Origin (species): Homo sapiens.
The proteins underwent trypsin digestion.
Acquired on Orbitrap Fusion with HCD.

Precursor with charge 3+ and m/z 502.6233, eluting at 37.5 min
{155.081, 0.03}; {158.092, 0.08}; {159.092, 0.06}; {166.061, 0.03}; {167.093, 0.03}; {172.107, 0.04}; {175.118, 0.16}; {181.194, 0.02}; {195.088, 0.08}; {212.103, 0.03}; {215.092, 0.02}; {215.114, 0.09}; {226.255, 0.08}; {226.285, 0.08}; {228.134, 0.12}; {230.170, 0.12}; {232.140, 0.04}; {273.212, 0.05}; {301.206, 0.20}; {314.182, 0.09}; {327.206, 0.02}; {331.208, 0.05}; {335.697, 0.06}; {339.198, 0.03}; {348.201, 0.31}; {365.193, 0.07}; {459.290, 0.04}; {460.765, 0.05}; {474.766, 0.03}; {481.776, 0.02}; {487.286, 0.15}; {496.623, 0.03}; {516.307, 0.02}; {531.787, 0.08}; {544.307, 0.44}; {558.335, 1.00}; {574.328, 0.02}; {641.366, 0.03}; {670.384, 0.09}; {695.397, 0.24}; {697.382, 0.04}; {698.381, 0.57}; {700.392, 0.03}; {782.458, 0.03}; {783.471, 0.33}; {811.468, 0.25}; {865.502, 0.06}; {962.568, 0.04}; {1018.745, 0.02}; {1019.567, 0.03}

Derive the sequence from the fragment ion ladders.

Precursor m/z 502.6233, charge 3+, neutral mass 1504.848 Da.

y ladder as read from the C-terminus, with water plus a proton (19.018) as the base:
y1 175.118: +156.100 = R
y2 232.140: +57.022 = G
y3 331.208: +99.068 = V
y? 558.335: +227.127 = a gap consistent with A + R, or L/I + N, or Q + V
y? 695.397: +137.062 = H
y? 865.502: +170.105 = a gap consistent with A + V, or G + L/I
y? 1019.567: +154.065 = a gap consistent with G + P
Last y ion to whole peptide (MH+): 486.29 = a gap consistent with A + W, after taking off the terminal +229.16

b-ion ladder, read starting at the N-terminus, from a single proton (1.007):
b1 301.206: +300.199 = A with the terminal +229.16
b2 487.286: +186.080 = W
b3 544.307: +57.021 = G
b4 641.366: +97.059 = P
b5 698.381: +57.015 = G
b6 811.468: +113.087 = L/I

From these steps alone: [+229.1629]-AWGPGLH<gap 227.127>VGR. L stands for leucine or isoleucine, which have the same mass.

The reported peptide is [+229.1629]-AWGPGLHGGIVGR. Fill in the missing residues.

227.127 = GGI (calculated 227.127)
Total: 1504.847 Da calculated, 1504.848 Da from the precursor.

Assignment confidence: confident, 99%
Matched peaks: 175.118 is y1, 232.140 is y2, 331.208 is y3, 558.335 is y6, 695.397 is y7, 348.201 is y7(2+), 865.502 is y9, 481.776 is y10(2+), 1019.567 is y11, 301.206 is b1, 487.286 is b2, 544.307 is b3, 641.366 is b4, 698.381 is b5, 811.468 is b6, 474.766 is b7(2+), 531.787 is b9(2+), 158.092 is y1-NH3, 215.114 is y2-NH3, 314.182 is y3-NH3, 273.212 is a1, 459.290 is a2, 516.307 is a3, 670.384 is a5, 783.471 is a6, 496.623 is p-H2O(3+), 155.081 is int GP, 167.093 is int HG-CO, 195.088 is int HG, 212.103 is int GPG, 228.134 is int GGI, 365.193 is int GLHG, 159.092 is immonium W, 230.170 is intact tag